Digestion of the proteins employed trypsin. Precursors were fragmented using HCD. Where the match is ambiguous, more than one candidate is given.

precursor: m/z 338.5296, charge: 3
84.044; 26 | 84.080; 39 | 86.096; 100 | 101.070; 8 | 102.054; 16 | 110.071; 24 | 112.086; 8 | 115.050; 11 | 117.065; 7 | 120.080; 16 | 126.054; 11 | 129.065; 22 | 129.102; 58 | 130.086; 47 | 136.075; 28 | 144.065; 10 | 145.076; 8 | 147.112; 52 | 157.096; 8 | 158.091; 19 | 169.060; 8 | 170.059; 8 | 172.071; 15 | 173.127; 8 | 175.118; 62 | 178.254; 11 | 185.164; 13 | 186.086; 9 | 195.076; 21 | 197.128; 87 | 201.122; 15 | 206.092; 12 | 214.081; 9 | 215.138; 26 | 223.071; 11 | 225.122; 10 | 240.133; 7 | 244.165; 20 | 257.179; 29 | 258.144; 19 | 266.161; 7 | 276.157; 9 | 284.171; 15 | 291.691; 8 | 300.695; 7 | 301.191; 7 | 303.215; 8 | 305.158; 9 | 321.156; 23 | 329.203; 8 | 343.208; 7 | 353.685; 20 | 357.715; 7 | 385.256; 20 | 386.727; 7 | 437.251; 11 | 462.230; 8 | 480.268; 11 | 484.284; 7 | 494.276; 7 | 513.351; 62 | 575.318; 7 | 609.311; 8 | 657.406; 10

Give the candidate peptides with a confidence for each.
EIGGGSPIRK (0.99)

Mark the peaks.
Imm-E-H2O	84.04
Imm-K-NH3	84.08
Imm-L/I	86.10
a1	102.05
Imm-R-NH3	112.09
y1-H2O	129.10
y1-NH3	130.09
y1	147.11
int. GGG	172.07
a2	215.14
b2-H2O	225.12
y4++	257.18
y5-H2O++	291.69
y5++	300.70
y2	303.22
y6++	329.20
y7++	357.72
y4	513.35
y6	657.41

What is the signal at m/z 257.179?
Peak at m/z 257.179, assigned y4++: the last 4 residues (PIRK), charge 2+.